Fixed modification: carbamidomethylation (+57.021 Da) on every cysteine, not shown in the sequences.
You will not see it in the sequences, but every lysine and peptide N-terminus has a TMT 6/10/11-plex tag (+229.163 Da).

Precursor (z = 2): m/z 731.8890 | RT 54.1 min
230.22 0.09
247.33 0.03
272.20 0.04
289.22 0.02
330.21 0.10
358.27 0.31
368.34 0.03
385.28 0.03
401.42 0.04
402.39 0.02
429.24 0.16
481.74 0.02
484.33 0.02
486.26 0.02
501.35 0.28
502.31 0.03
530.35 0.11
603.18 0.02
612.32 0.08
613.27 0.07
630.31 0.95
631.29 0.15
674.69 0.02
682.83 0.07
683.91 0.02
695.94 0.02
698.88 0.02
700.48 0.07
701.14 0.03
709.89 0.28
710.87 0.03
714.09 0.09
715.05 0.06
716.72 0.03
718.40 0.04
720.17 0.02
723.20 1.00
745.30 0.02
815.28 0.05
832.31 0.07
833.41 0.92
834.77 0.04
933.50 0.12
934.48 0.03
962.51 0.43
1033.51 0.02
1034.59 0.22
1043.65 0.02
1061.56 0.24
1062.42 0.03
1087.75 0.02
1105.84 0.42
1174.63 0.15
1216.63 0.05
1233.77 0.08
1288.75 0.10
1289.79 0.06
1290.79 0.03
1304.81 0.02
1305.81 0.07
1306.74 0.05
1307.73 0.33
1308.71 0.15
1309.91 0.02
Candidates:
  QATTSDEVLNR: 0.99
Elemental formula: C57[13C]4H104N17[15N]O23
Calculated mass: 1461.7626 Da
Share of listed intensity explained: 71%
Bonds covered: 10 of 10
Source protein: Gamma-tubulin complex component 2 (PAPYR_7875, A0ABQ8UE88)
Observed mass: 1461.763 Da
Assigned peaks: 289.22 is y2, 501.35 is y4, 630.31 is y5, 745.30 is y6, 832.31 is y7, 933.50 is y8, 1034.59 is y9, 358.27 is b1, 429.24 is b2, 530.35 is b3, 718.40 is b5, 833.41 is b6, 962.51 is b7, 1061.56 is b8, 1174.63 is b9, 1288.75 is b10, 272.20 is y2-NH3, 385.28 is y3-NH3, 484.33 is y4-NH3, 612.32 is y5-H2O, 700.48 is b5-H2O, 330.21 is a1, 401.42 is a2, 1033.51 is a8, 723.20 is precursor-H2O^2, 631.29 is y5 isotope, 1062.42 is b8 isotope, 1289.79 is b10 isotope

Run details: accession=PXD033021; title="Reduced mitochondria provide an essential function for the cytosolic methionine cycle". The sample under study is from Paratrimastix pyriformis. Recorded for this sample: material: cells; tmt channels: differential centrifugation subcellular fractions (LOPIT). Enzymatic digestion was performed using trypsin. Mass spectrometer Orbitrap Fusion, fragmentation CID. Fragment masses are of low resolution, good to about 0.5 m/z.